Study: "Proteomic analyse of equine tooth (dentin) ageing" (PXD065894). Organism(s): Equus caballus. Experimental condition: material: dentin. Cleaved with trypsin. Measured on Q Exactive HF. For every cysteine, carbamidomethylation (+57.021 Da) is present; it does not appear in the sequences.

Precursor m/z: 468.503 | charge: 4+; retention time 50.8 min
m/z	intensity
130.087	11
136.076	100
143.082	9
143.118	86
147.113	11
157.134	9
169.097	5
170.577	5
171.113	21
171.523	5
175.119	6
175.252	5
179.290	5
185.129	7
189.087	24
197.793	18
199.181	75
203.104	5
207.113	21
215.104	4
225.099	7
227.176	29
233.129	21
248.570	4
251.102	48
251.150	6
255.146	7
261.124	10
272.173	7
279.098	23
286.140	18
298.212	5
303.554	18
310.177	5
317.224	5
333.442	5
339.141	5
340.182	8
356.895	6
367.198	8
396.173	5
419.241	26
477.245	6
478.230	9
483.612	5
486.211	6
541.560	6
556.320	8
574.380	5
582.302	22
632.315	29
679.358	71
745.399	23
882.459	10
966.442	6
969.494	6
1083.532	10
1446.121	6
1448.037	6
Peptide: LLAVDYINSHIHQGYK (99%)
Formula: C86H131N23O24; From protein: Alpha-2-HS-glycoprotein (AHSG, A0A5F5Q0V8); Location: 42-57; Protein's organism: Equus caballus; Measured neutral mass: 1869.983 Da; Specificity: one end was not made by the enzyme
Annotation: 147.113 = y1 | 310.177 = y2 | 367.198 = y3 | 632.315 = y5 | 745.399 = y6 | 882.459 = y7 | 969.494 = y8 | 1083.532 = y9 | 227.176 = b2 | 298.212 = b3 | 130.087 = y1-NH3 | 477.245 = y4-H2O | 478.230 = y4-NH3 | 199.181 = a2 | 286.140 = int. AVD | 339.141 = int. NSH | 486.211 = int. HQGY | 136.076 = imm(Y)